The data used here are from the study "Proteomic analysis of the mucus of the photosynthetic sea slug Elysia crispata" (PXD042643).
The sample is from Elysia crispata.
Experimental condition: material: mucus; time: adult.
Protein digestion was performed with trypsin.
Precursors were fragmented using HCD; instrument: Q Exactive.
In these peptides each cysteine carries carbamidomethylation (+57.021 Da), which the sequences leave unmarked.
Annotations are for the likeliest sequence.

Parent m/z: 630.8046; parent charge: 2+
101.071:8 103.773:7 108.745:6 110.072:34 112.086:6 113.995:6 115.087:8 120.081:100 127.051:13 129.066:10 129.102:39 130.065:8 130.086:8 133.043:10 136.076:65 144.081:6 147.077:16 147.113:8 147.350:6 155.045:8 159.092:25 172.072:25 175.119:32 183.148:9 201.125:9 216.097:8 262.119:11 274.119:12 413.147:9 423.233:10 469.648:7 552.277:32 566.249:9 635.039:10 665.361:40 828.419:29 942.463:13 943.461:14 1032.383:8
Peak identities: 112.086 is imm R-NH3 | 120.081 is imm F | 136.076 is imm Y | 155.045 is b2-NH3 | 172.072 is b2 | 175.119 is y1 | 262.119 is int(NF) | 423.233 is y3 | 552.277 is y4 | 665.361 is y5 | 828.419 is y6 | 942.463 is y7 | 943.461 is y7 isotope
Candidates:
1. GNFNYLEFTR (prob. 0.99)
Calculated mass: 1259.5935 Da | Mass error: +0.9 ppm | Species: Elysia crispata | Order not shown by the fragments: G1-N2, F8-T9